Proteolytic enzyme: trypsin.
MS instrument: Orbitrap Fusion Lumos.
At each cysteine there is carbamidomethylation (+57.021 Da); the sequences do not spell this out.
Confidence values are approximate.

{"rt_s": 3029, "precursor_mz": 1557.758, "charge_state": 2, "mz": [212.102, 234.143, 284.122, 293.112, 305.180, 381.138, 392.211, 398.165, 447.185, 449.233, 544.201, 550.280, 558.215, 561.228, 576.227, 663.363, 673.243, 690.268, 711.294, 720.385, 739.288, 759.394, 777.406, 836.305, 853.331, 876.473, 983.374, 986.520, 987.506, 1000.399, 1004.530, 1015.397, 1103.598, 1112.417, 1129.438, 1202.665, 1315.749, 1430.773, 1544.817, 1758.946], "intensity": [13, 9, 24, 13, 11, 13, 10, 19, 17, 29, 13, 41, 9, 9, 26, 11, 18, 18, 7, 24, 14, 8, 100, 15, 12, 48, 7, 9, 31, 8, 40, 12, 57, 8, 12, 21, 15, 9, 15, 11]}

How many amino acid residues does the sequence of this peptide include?
Residues: 29.

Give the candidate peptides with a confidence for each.
NPGEYEYFENLTLNDLVVQVGGLTGSASK
How sure: 0.99

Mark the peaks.
212.102 b2, 234.143 y2, 284.122 int(PGE), 293.112 int(EY), 305.180 y3, 381.138 b4-NH3, 392.211 y4, 398.165 b4, 447.185 int(PGEY), 449.233 y5, 544.201 b5-NH3, 550.280 y6, 561.228 b5, 576.227 int(PGEYE), 663.363 y7, 673.243 b6-NH3, 690.268 b6, 720.385 y8, 739.288 int(PGEYEY), 759.394 y9-H2O, 777.406 y9, 836.305 b7-NH3, 853.331 b7, 876.473 y10, 983.374 b8-NH3, 986.520 y11-H2O, 987.506 y11-NH3, 1000.399 b8, 1004.530 y11, 1103.598 y12, 1112.417 b9-NH3, 1129.438 b9, 1202.665 y13, 1315.749 y14, 1430.773 y15, 1544.817 y16, 1758.946 y18

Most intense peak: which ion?
Ion: y9. m/z: 777.406. Corresponds to the last 9 residues (GGLTGSASK), charge 1+.